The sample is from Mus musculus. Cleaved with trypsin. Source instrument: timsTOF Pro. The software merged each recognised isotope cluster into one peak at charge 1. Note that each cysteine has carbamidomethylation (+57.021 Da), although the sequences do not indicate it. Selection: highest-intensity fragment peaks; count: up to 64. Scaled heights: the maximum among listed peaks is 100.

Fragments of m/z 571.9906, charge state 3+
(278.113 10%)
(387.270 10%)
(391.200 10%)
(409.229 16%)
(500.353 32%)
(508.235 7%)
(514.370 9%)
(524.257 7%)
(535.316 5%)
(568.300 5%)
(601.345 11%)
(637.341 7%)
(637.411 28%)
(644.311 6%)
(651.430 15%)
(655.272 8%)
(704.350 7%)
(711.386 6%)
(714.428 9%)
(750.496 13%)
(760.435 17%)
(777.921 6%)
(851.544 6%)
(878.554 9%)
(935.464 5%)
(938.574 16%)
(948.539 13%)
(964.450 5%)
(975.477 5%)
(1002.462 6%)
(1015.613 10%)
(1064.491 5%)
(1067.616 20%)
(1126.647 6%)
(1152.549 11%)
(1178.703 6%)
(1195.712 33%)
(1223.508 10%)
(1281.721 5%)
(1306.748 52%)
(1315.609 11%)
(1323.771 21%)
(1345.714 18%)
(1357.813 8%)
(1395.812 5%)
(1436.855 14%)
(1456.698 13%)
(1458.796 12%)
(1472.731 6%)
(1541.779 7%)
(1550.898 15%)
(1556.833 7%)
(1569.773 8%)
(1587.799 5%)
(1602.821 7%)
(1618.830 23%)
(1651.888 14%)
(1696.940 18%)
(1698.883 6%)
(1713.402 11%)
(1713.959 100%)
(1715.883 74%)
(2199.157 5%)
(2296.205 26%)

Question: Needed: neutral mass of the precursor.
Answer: Taking the proton mass 1.00728 off the m/z and then multiplying by 3 gives 1712.950 Da.

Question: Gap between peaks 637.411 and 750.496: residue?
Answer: With a residue mass of 113.084, leucine or isoleucine (L/I) matches the gap of 113.085.

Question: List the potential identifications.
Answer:
#1 YNIQKESTLHLVLR, 99%

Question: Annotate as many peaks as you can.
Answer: {"y3": 387.270, "y4": 500.353, "y5": 637.411, "y6": 750.496, "y7": 851.544, "y8": 938.574, "y9": 1067.616, "y10": 1195.712, "y11": 1323.771, "y12": 1436.855, "y13": 1550.898, "b2": 278.113, "b3": 391.200, "y11-NH3": 1306.748, "p": 1713.959}

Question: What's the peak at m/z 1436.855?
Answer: The peak at m/z 1436.855 belongs to y12, i.e. the last 12 residues (IQKESTLHLVLR), charge 1+.